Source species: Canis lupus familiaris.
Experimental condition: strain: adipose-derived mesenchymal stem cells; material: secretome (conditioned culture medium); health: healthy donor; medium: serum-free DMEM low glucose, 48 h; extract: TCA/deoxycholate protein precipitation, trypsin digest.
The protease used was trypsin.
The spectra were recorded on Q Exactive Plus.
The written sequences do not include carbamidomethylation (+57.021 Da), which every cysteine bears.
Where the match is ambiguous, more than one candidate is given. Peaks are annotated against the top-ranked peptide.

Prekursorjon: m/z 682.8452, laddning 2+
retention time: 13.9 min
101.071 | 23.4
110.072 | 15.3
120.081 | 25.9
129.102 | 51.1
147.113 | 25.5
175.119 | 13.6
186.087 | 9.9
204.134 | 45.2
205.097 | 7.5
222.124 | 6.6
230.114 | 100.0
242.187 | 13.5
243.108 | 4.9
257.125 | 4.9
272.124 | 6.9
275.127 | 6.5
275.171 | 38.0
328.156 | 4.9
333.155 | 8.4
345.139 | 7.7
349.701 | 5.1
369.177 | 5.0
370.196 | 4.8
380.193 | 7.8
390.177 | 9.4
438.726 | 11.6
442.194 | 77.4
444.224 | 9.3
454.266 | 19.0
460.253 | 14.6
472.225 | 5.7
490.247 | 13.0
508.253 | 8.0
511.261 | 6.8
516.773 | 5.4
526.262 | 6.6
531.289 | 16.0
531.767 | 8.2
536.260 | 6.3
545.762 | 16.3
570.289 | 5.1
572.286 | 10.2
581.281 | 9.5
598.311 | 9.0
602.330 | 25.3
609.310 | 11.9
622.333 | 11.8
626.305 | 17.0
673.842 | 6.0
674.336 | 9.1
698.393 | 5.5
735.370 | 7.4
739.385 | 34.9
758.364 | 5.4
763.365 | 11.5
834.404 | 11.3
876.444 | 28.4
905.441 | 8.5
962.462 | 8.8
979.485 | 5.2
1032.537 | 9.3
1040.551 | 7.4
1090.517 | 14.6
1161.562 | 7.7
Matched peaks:
y1	147.113
y2	204.134
y3	275.171
y5	460.253
y6	531.289
y7	602.330
y8	739.385
y8++	370.196
y9	876.444
y9++	438.726
y11	1032.537
y11++	516.773
y13++	609.310
b2	205.097
b3	333.155
b4	390.177
b6	626.305
b7	763.365
b8	834.404
b9	905.441
b10	962.462
b11	1090.517
b11++	545.762
b12	1161.562
b12++	581.281
y1-H2O	129.102
y11-NH3++	508.253
a6	598.311
a7	735.370
parent-H2O++	673.842
parent-NH3++	674.336
int GQ	186.087
int GQG	243.108
int AGQ	257.125
int HH	275.127
imm. Q	101.071
imm. H	110.072
imm. F	120.081
Proposed sequence: FGQGVHHAAGQAGK (99%)
Theoretical neutral mass: 1363.6745 Da
Precursor mass error: +1.0 ppm
Bond coverage: 13 of 13